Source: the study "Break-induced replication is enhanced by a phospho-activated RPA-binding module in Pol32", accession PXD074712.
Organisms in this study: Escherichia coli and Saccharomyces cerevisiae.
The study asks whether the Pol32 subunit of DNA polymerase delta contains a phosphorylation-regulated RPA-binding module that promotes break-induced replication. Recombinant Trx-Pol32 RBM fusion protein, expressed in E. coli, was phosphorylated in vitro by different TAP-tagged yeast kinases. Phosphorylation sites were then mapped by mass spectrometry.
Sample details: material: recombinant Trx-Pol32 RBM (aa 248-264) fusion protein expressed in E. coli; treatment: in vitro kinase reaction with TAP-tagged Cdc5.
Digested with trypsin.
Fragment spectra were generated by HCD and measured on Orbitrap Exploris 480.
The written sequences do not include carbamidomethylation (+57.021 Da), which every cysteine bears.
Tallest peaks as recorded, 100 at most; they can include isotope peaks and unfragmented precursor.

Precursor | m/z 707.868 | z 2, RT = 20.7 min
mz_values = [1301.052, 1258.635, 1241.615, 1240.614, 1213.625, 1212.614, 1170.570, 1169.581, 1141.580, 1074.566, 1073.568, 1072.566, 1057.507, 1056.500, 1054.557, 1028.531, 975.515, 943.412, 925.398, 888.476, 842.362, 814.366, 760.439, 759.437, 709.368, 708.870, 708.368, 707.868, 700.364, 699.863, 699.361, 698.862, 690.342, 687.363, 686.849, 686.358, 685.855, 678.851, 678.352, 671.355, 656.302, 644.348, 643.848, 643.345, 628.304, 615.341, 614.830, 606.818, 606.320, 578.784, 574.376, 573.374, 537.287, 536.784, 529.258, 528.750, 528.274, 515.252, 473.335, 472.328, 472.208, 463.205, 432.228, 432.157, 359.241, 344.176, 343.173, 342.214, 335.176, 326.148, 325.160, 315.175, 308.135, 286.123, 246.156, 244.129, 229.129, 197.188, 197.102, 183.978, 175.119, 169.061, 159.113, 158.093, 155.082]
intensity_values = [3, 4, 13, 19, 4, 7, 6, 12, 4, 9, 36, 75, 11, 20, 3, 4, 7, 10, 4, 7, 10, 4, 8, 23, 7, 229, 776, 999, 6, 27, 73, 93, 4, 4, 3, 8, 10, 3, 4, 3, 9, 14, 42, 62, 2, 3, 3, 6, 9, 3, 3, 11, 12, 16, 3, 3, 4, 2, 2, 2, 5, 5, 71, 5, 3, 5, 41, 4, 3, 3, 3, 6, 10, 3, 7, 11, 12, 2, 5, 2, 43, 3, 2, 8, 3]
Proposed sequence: EGRPSEGETLIAR
Confidence: very high
Chemical formula: C58H99N19O22
Bond coverage: 11 of 12
Source protein: Polyribonucleotide nucleotidyltransferase (pnp, Q8X9M3)
Residues: 81-93
Protein's organism: Escherichia coli
Order not shown by the fragments: G7-E8
Matched peaks:
prec(2+)	707.868
prec(2+) iso1	708.368
prec(2+) iso2	708.870
prec-18(2+)	698.862
y10	1072.566
prec-18(2+) iso1	699.361
y12(2+)	643.345
y1	175.119
y12(2+) iso1	643.848
b3	343.173
y10 iso1	1073.568
prec-18(2+) iso2	699.863
y7	759.437
b10	1056.500
b12	1240.614
y10(2+)	536.784
y12(2+) iso2	644.348
b12 iso1	1241.615
y10(2+) iso1	537.287
y2-17	229.129
b11	1169.581
y5	573.374
b10 iso1	1057.507
b8	842.362
b9	943.412
b6	656.302
y11-17(2+)	606.320
y10 iso2	1074.566
y7 iso1	760.439
y1-17	158.093
y2	246.156
y8	888.476
a12	1212.614
y9	975.515
prec(2+) iso3	709.368
prec-18(2+) iso3	700.364
a3	315.175
y11-17(2+) iso1	606.818
b9(2+)	472.208
b9-18(2+)	463.205
b3 iso1	344.176
y3-17	342.214
a12 iso1	1213.625
b9-18	925.398
y10-17(2+)	528.274
a11	1141.580
a8	814.366
y5 iso1	574.376
b3-18	325.160
y3	359.241
y11(2+)	614.830
b10(2+)	528.750
y10-18	1054.557
b2-18	169.061
b3-17	326.148
a6	628.304
y4	472.328